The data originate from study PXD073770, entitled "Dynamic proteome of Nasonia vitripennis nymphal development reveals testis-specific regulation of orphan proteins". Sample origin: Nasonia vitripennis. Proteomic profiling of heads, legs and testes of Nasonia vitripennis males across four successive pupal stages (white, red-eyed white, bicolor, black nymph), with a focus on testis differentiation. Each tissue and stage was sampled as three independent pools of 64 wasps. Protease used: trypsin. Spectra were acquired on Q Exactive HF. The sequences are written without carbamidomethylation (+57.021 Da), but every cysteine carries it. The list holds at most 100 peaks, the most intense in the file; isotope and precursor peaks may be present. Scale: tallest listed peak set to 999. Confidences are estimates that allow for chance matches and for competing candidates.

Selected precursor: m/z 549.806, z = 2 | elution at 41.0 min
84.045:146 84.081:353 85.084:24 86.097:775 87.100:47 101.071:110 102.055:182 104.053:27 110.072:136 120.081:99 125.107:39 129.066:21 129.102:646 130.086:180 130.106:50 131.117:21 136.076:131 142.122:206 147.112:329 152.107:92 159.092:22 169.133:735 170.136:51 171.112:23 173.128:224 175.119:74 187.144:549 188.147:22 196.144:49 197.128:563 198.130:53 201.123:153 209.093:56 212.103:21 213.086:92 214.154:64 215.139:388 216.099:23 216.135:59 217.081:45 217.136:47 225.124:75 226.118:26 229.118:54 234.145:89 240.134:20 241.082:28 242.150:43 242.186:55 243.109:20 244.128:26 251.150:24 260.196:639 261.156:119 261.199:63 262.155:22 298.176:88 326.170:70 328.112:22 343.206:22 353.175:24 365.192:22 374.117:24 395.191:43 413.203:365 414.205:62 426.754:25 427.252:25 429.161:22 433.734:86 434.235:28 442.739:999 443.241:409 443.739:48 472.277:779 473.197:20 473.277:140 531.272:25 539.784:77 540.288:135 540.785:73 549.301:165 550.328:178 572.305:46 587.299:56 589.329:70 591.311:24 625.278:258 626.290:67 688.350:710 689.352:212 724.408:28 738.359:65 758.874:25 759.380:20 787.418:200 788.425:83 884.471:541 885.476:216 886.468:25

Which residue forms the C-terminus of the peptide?
K, lysine.

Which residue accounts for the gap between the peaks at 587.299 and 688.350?
Peak-to-peak difference 101.051; matches threonine (T), residue mass 101.048.

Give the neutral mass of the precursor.
Neutral mass: 1097.597 Da; formula: (m/z − 1.00728) × 2.

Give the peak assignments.
K-NH3 immonium: 84.08
K-NH3 immonium M+1: 85.08
L/I immonium: 86.10
L/I immonium M+1: 87.10
y1-H2O: 129.10
y1-NH3: 130.09
y1-H2O M+1: 130.11
y1: 147.11
internal-VT-CO: 173.13
a2: 187.14
a2 M+1: 188.15
b2-H2O: 197.13
b2-H2O M+1: 198.13
internal-VT: 201.12
internal-DP: 213.09
b2: 215.14
internal-TD: 217.08
internal-DL: 229.12
y2-H2O: 242.19
y2: 260.20
y2 M+1: 261.20
internal-TPV: 298.18
internal-PDL: 326.17
internal-DPD: 328.11
internal-PVTD: 413.20
internal-PVTD M+1: 414.21
internal-TDPD: 429.16
y8-H2O^2: 433.73
y8-H2O^2 M+1: 434.24
y8^2: 442.74
y8^2 M+1: 443.24
y8^2 M+2: 443.74
y4: 472.28
y4 M+1: 473.28
y5: 587.30
internal-PVTDPD: 625.28
y6: 688.35
y6 M+1: 689.35
y7: 787.42
y7 M+1: 788.43
y8: 884.47
y8 M+1: 885.48

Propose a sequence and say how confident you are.
LTPVTDPDLK, 0.99

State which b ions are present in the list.
b2.